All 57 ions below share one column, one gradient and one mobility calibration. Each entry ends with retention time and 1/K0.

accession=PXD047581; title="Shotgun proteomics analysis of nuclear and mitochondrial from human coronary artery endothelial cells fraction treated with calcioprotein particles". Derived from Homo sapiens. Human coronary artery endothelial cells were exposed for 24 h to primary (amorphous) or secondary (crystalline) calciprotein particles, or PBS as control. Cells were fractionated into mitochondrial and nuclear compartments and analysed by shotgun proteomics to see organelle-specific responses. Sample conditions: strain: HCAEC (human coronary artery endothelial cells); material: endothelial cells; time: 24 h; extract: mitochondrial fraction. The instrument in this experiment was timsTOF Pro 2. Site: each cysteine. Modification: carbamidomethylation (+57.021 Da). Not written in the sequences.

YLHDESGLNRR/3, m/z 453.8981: 8.1 min, 1/K0 0.782
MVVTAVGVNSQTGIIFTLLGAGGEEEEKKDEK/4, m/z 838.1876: 48.8 min, 1/K0 1.055
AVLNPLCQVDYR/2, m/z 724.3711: 32.8 min, 1/K0 0.986
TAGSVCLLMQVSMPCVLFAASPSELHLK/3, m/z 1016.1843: 51.8 min, 1/K0 1.188
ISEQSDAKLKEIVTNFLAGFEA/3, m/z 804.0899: 52.0 min, 1/K0 0.881
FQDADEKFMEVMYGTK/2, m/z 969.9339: 35.0 min, 1/K0 1.141
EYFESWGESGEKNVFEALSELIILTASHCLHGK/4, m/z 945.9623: 53.7 min, 1/K0 1.089
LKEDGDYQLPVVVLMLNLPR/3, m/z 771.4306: 52.5 min, 1/K0 1.036
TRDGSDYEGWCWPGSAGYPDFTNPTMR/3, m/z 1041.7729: 43.3 min, 1/K0 1.012
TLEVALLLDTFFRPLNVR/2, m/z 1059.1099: 54.0 min, 1/K0 1.316
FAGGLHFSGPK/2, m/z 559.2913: 18.5 min, 1/K0 0.892
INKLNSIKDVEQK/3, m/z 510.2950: 11.2 min, 1/K0 0.810
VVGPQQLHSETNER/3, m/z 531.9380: 10.9 min, 1/K0 0.787
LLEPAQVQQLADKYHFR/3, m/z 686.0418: 35.9 min, 1/K0 0.919
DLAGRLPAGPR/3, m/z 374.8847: 16.7 min, 1/K0 0.730
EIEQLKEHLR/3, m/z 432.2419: 12.4 min, 1/K0 0.742
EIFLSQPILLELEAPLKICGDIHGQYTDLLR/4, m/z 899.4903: 52.4 min, 1/K0 1.117
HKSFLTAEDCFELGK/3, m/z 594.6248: 25.8 min, 1/K0 0.861
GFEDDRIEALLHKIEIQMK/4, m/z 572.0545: 45.9 min, 1/K0 0.807
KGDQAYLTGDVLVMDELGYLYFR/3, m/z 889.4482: 52.0 min, 1/K0 1.125
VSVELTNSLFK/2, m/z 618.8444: 36.1 min, 1/K0 0.924
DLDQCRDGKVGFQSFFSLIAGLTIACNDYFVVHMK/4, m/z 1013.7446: 53.7 min, 1/K0 1.189
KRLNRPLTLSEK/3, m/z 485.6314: 8.3 min, 1/K0 0.786
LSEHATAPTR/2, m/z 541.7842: 7.6 min, 1/K0 0.865
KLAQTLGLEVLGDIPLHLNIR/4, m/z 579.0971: 49.7 min, 1/K0 0.889
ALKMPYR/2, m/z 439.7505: 12.0 min, 1/K0 0.820
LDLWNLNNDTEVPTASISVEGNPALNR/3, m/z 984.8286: 48.3 min, 1/K0 1.153
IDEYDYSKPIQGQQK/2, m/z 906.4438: 15.4 min, 1/K0 1.093
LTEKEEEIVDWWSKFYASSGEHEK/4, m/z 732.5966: 42.8 min, 1/K0 0.942
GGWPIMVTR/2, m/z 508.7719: 30.9 min, 1/K0 0.799
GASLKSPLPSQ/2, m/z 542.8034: 18.0 min, 1/K0 0.841
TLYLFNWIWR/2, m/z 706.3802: 52.5 min, 1/K0 0.978
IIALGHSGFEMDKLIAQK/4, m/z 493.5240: 35.5 min, 1/K0 0.831
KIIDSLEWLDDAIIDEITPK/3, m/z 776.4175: 53.4 min, 1/K0 0.904
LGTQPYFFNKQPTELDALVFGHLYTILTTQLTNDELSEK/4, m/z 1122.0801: 53.3 min, 1/K0 1.086
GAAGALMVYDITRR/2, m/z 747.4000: 29.2 min, 1/K0 1.056
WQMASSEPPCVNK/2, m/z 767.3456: 20.5 min, 1/K0 1.005
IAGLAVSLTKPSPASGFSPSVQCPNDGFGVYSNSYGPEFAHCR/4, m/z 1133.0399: 43.2 min, 1/K0 1.079
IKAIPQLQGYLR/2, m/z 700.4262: 29.8 min, 1/K0 0.991
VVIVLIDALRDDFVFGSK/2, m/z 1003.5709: 51.9 min, 1/K0 1.267
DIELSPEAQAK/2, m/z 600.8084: 19.6 min, 1/K0 0.905
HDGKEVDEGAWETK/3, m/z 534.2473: 9.8 min, 1/K0 0.825
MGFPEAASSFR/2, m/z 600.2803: 28.3 min, 1/K0 0.890
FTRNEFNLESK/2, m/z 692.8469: 15.8 min, 1/K0 0.977
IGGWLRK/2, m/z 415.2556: 12.2 min, 1/K0 0.791
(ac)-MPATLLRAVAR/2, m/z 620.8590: 36.0 min, 1/K0 0.945
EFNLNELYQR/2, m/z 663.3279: 34.6 min, 1/K0 0.936
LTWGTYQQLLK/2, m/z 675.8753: 38.6 min, 1/K0 0.966
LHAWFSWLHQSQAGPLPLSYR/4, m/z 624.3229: 44.2 min, 1/K0 0.863
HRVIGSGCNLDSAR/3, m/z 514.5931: 8.6 min, 1/K0 0.814
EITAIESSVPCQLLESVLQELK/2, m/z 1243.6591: 54.4 min, 1/K0 1.373
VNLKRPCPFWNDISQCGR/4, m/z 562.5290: 26.8 min, 1/K0 0.774
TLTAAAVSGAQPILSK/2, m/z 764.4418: 29.0 min, 1/K0 1.028
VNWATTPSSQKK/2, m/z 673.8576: 9.7 min, 1/K0 0.964
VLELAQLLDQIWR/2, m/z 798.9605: 53.8 min, 1/K0 1.053
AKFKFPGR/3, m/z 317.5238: 10.5 min, 1/K0 0.684
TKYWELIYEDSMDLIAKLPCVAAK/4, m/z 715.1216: 52.2 min, 1/K0 0.940